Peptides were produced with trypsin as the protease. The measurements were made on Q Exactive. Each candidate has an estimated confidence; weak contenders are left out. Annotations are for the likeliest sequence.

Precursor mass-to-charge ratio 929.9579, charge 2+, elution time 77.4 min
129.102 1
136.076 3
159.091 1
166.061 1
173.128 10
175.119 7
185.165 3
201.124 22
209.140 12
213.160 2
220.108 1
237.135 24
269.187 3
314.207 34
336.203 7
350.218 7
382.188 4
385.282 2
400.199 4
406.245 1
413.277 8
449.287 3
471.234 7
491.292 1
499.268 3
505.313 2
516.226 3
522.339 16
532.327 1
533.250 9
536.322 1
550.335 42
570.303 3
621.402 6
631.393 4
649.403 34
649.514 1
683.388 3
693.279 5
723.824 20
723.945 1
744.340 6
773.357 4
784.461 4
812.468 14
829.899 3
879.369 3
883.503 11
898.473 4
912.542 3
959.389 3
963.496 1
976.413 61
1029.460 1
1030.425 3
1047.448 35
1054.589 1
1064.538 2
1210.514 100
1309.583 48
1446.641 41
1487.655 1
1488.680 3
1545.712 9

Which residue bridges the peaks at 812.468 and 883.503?
A residue mass of 71.037, that of alanine (A), matches the observed gap of 71.035.

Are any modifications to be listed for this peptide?
Yes, it carries carbamidomethylation on C11 and carbamidomethylation on C14.

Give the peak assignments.
136.076 -> imm(Y), 159.091 -> imm(W), 173.128 -> a2+, 175.119 -> y1+, 185.165 -> int. IV-CO, 201.124 -> b2+, 209.140 -> int. VH-CO, 213.160 -> int. IV, 237.135 -> int. VH, 314.207 -> b3+, 336.203 -> int. VHV, 350.218 -> int. IVH, 385.282 -> a4+, 400.199 -> int. HVY, 413.277 -> b4+, 449.287 -> int. IVHV, 471.234 -> int. HVYA, 499.268 -> int. VHVY, 516.226 -> y4-NH3+, 522.339 -> a5+, 532.327 -> b5-H2O+, 533.250 -> y4+, 550.335 -> b5+, 631.393 -> b6-H2O+, 649.403 -> b6+, 693.279 -> y5+, 723.824 -> y11++, 773.357 -> y12++, 812.468 -> b7+, 829.899 -> y13++, 883.503 -> b8+, 959.389 -> y7-NH3+, 976.413 -> y7+, 1030.425 -> y8-NH3+, 1047.448 -> y8+, 1210.514 -> y9+, 1309.583 -> y10+, 1446.641 -> y11+, 1545.712 -> y12+

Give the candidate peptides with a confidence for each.
SIIVHVYAPWC[Carbamidomethyl]PTC[Carbamidomethyl]R
Est. probability: 99%

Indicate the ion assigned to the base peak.
The peak at m/z 1210.514 is assigned to y9+, which represents the last 9 residues (YAPWCPTCR), charge 1+.